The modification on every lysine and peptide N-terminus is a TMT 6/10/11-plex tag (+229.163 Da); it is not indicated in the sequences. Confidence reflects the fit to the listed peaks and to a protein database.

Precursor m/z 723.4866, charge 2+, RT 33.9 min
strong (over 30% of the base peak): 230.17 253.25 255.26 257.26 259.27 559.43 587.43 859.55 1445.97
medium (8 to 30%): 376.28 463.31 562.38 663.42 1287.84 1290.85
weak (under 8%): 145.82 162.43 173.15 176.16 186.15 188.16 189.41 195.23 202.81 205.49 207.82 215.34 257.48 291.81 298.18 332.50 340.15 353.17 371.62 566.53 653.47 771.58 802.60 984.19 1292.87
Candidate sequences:
  KPVTVSK [very strong]
PTMs: only the fixed ones | Chemical formula: C58[13C]12H123N12[15N]3O16 | Precursor mass error: +0.0 ppm | Backbone bonds with an ion: 5 of 6 | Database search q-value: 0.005 | Observed mass: 1444.959 Da | Order not shown by the fragments: P2-V3
Ions assigned: y1 = 376.28 | y2 = 463.31 | y3 = 562.38 | y4 = 663.42 | y6 = 859.55 | b1 = 587.43 | a1 = 559.43 | precursor = 1445.97 | int(PVT) = 298.18 | tag ion = 230.17

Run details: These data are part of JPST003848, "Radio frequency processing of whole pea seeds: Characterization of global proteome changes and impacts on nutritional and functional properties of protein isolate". The biological material was derived from Lathyrus oleraceus subsp. oleraceus. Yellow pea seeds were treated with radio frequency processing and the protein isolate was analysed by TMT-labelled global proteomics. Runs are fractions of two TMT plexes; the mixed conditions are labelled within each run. Recorded for this sample: material: seed protein isolate. Protein cleavage by trypsin. The data come from Q Exactive.